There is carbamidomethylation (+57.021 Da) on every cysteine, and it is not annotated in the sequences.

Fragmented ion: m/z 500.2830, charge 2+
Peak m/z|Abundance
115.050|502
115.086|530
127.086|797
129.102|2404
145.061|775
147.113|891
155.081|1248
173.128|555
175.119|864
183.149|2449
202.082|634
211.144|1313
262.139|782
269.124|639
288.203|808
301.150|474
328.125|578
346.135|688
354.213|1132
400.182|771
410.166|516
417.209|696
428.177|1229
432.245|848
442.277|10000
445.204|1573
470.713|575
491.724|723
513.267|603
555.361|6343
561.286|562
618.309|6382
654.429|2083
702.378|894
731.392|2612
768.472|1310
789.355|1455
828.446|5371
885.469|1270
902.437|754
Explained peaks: 175.119 = y1 +R, 442.277 = y4 +PLG, 555.361 = y5 +I, 654.429 = y6 +V, 768.472 = y7 +N, 145.061 = b2 +SG, 346.135 = b4 +SN, 445.204 = b5 +V, 328.125 = b4-H2O, 428.177 = b5-NH3, 417.209 = a5, 301.150 = internal-SNV
Peptide matches:
- SGSNVIPLGR, firm
Mods: none
Formula: C42H74N14O14
Monoisotopic mass: 998.5509 Da
Precursor error: +0.6 ppm
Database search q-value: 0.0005
Neutral mass: 998.551 Da

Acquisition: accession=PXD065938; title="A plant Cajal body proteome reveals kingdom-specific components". Species sampled: Nicotiana benthamiana. Experimental condition: material: leaf nuclear fractions and isolated Cajal bodies; extract: fluorescence-activated sorted nuclei and particles, crosslink reversed; method: label-free, Orbitrap Exploris 480, top20 HCD; pooled peak list. enzyme=trypsin. Processing: isotope clusters collapsed and converted to charge 1; other peaks left as measured.